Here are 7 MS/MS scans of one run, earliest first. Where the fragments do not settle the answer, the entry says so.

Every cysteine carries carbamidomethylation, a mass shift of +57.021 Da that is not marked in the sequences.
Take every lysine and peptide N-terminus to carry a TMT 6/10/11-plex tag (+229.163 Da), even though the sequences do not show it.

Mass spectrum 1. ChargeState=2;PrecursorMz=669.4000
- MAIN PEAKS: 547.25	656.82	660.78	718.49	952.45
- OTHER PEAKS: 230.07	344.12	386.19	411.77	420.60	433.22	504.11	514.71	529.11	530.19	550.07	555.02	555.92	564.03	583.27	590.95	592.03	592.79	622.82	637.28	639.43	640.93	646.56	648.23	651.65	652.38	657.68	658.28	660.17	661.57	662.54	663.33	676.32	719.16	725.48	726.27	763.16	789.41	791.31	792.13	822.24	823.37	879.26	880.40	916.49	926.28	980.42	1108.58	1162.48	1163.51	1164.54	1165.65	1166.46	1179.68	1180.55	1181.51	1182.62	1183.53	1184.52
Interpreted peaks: 660.78 -> precursor-H2O++ | 547.25 -> y_3 | 952.45 -> y_6 | 791.31 -> b_4 | 386.19 -> b_1 | 433.22 -> y_2 | 789.41 -> y_5 | 530.19 -> y_3-NH3 | 792.13 -> b_4 iso1 | 658.28 -> y_4-H2O | 676.32 -> y_4
Rank 1: RYLENGK (prob. 0.70)

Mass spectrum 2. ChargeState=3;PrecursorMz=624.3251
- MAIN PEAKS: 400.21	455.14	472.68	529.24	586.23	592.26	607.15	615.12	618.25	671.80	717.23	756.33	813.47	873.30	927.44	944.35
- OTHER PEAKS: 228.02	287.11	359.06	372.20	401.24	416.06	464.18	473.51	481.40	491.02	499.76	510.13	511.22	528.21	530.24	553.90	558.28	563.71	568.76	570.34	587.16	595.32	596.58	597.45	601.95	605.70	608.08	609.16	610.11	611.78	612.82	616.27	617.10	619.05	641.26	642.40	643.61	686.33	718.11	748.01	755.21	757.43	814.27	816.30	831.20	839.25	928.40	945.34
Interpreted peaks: no assignments
Rank 1: no reliable match

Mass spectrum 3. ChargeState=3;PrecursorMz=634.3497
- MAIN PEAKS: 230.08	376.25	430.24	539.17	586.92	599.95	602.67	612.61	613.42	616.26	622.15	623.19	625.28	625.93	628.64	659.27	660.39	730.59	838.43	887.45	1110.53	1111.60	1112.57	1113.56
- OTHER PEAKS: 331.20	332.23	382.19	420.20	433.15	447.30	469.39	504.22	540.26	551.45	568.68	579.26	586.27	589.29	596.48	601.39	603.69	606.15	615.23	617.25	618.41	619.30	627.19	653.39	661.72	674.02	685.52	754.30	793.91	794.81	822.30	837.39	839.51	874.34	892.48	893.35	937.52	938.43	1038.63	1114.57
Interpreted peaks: 622.15 -> b_9++ | 659.27 -> y_4 | 376.25 -> y_1 | 628.64 -> precursor-H2O+++ | 838.43 -> b_5 | 730.59 -> y_5 | 469.39 -> b_6++ | 586.27 -> b_8++ | 433.15 -> y_2 | 839.51 -> b_5 iso1 | 937.52 -> b_6
Rank 1: LCPTHVYAAPEGK (prob. 0.40)

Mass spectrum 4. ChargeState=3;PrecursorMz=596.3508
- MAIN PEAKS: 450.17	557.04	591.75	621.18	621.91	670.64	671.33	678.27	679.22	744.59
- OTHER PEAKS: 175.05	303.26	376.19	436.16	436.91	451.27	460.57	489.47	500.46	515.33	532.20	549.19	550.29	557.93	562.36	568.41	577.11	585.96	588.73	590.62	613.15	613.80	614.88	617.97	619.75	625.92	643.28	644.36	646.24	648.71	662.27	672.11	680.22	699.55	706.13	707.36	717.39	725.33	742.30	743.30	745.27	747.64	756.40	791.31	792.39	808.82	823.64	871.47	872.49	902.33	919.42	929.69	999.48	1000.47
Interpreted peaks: no assignments
Rank 1: unidentified

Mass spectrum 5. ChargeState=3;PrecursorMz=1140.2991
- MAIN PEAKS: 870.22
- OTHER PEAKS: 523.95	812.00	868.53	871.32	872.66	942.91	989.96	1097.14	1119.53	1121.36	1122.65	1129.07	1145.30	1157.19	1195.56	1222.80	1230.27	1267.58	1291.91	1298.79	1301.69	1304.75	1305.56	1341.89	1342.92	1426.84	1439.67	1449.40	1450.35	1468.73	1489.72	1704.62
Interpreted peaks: no assignments
Rank 1: no reliable match

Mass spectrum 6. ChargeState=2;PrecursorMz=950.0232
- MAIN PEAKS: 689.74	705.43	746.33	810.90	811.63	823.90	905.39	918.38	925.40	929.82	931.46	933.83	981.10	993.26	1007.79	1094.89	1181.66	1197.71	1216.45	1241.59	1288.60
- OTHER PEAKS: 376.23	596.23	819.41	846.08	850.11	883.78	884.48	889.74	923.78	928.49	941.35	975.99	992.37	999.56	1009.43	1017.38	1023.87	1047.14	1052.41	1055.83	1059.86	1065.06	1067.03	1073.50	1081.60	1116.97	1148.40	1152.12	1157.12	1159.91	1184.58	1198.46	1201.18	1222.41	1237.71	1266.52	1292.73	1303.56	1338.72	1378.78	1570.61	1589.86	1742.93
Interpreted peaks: no assignments
Rank 1: no peptide assigned

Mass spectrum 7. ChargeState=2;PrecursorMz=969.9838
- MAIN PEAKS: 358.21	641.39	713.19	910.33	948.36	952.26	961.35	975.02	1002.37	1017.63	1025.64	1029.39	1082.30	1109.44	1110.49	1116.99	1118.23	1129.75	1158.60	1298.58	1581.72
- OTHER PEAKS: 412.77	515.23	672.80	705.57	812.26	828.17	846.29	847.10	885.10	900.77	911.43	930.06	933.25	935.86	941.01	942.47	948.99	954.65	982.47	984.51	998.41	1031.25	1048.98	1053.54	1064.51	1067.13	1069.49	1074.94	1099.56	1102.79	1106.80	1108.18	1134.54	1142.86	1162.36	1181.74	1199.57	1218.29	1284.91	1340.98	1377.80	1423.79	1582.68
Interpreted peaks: 910.33 -> y_8 | 1581.72 -> y_14 | 1029.39 -> b_7 | 1298.58 -> y_11 | 641.39 -> b_4 | 961.35 -> precursor-H2O++ | 1025.64 -> y_9 | 358.21 -> b_1 | 911.43 -> y_8 iso1 | 1069.49 -> b_8-NH3 | 1199.57 -> b_9 | 1582.68 -> y_14 iso1
Rank 1: QPADCLDGLYALMSR (prob. 0.70)

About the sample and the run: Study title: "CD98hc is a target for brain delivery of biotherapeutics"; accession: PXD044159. The sample was taken from Homo sapiens. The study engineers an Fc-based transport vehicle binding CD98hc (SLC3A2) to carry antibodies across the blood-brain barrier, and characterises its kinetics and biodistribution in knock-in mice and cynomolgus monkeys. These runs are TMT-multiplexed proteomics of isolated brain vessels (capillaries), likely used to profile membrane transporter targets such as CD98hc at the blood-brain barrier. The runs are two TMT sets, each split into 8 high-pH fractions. Digestion: trypsin. Instrument and fragmentation method: Orbitrap Fusion, CID. Fragment masses are of low resolution, good to about 0.5 m/z.